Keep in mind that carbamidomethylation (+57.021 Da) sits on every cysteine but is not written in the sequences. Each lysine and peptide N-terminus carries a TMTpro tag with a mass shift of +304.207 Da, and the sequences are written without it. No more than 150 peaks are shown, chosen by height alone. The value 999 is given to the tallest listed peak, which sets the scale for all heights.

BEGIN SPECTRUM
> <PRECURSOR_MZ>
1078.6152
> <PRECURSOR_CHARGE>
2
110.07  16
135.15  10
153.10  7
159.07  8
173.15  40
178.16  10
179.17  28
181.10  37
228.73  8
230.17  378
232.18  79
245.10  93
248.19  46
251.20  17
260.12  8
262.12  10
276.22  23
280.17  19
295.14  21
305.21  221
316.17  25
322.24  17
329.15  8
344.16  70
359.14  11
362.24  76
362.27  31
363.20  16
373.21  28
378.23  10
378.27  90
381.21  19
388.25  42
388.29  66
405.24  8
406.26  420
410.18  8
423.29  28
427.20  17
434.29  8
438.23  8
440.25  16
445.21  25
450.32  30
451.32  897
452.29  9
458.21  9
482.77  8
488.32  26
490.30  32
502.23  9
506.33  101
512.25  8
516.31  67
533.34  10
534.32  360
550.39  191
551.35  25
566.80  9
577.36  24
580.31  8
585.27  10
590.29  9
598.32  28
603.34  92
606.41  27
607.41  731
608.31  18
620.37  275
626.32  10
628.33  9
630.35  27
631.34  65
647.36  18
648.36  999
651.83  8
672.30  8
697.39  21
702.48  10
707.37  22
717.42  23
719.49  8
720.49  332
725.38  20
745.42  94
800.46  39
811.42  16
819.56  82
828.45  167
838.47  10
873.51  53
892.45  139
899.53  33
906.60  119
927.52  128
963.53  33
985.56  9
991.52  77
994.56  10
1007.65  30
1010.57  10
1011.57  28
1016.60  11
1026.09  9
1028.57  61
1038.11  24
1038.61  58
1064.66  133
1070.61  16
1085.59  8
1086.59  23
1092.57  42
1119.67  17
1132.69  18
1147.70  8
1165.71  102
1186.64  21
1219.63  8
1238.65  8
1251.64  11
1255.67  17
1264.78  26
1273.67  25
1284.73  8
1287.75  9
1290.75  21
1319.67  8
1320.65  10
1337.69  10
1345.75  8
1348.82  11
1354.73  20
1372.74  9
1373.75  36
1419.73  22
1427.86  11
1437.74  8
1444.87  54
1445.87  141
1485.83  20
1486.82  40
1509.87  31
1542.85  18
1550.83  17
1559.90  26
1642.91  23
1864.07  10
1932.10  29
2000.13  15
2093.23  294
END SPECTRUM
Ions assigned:
m/z 451.32: y1 +K
m/z 550.39: y2 +V
m/z 607.41: y3 +G
m/z 720.49: y4 +L
m/z 819.56: y5 +V
m/z 906.60: y6 +S
m/z 1007.65: y7 +T
m/z 1064.66: y8 +G
m/z 1165.71: y9 +T
m/z 1264.78: y10 +V
m/z 406.26: b1 +T
m/z 534.32: b2 +Q
m/z 648.36: b3 +N
m/z 745.42: b4 +P
m/z 892.45: b5 +M[+15.9949]
m/z 991.52: b6 +V
m/z 1092.57: b7 +T
m/z 434.29: y1-NH3
m/z 702.48: y4-H2O
m/z 1147.70: y9-H2O
m/z 1444.87: y12-CH4SO
m/z 516.31: b2-H2O
m/z 630.35: b3-H2O
m/z 631.34: b3-NH3
m/z 828.45: b5-CH4SO
m/z 927.52: b6-CH4SO
m/z 1028.57: b7-CH4SO
m/z 1085.59: b8-CH4SO
m/z 1186.64: b9-CH4SO
m/z 1273.67: b10-CH4SO
m/z 1320.65: b10-NH3
m/z 1372.74: b11-CH4SO
m/z 1485.83: b12-CH4SO
m/z 1542.85: b13-CH4SO
m/z 378.27: a1
m/z 506.33: a2
m/z 620.37: a3
m/z 717.42: a4
m/z 963.53: a6
m/z 245.10: PM[+15.9949] internal
m/z 344.16: PM[+15.9949]V internal
m/z 359.14: NPM[+15.9949] internal
m/z 445.21: PM[+15.9949]VT internal
m/z 458.21: NPM[+15.9949]V internal
m/z 502.23: PM[+15.9949]VTG internal
m/z 305.21: whole tag
m/z 135.15: reporter ion
Suggested sequence: TQNPM[+15.9949]VTGTSVLGVK (99%)
Modifications: oxidation on M5; Theoretical neutral mass: 2155.2168 Da; Mass error: -0.4 ppm; Share of listed intensity explained: 69%; Protein's organism: Homo sapiens; Residues whose order the peaks leave open: none

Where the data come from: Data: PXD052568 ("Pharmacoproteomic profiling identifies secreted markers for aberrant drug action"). This one is from Homo sapiens. The study profiled the effects of 46 drugs and 8 tool compounds with different levels of liver-injury concern on the secretome of HepaRG hepatocyte-like cells, using TMT-based proteomics. Intracellular thermal proteome profiling was used to link dysregulated mechanisms to extracellular markers. The digesting enzyme was trypsin.